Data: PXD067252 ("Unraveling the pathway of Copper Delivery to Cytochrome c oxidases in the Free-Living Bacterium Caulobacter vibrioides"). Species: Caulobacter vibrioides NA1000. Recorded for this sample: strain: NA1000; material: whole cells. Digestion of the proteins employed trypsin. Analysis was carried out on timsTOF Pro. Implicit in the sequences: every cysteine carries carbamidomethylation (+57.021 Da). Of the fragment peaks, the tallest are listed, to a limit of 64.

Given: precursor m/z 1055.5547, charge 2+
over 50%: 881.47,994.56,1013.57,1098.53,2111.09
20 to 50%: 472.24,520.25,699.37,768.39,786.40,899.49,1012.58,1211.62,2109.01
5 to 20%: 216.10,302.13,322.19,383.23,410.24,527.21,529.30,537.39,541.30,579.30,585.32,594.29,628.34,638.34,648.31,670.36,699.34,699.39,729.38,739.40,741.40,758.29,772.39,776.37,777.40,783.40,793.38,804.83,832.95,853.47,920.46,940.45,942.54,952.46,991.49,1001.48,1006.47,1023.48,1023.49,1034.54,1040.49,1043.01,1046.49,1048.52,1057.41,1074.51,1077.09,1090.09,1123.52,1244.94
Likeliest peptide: GVLSAEAASILPPGAQQPTM[Oxidation]R
Probability correct: 99%
Could also be: -
Modifications: oxidation on M20
Calculated monoisotopic mass: 2109.0888 Da
Share of listed intensity explained: 53%
Backbone bonds with an ion: 10 of 20
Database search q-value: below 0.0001
From protein: Type I protein secretion ATP-binding protein RsaD (rsaD, A0A0H3C5F7)
Organism: Caulobacter vibrioides
Measured neutral mass: 2109.095 Da
Order taken from the database: G1-E6, P13-A15, P18-R21
Peak annotations:
520.25 → y4
648.31 → y5
776.37 → y6
1001.48 → y9
1098.53 → y10
1211.62 → y11
777.40 → y15²⁺
628.34 → b7
699.37 → b8
786.40 → b9
899.49 → b10
1012.58 → b11
1034.54 → y10-CH4SO
410.24 → b5-H2O
768.39 → b9-H2O
881.47 → b10-H2O
994.56 → b11-H2O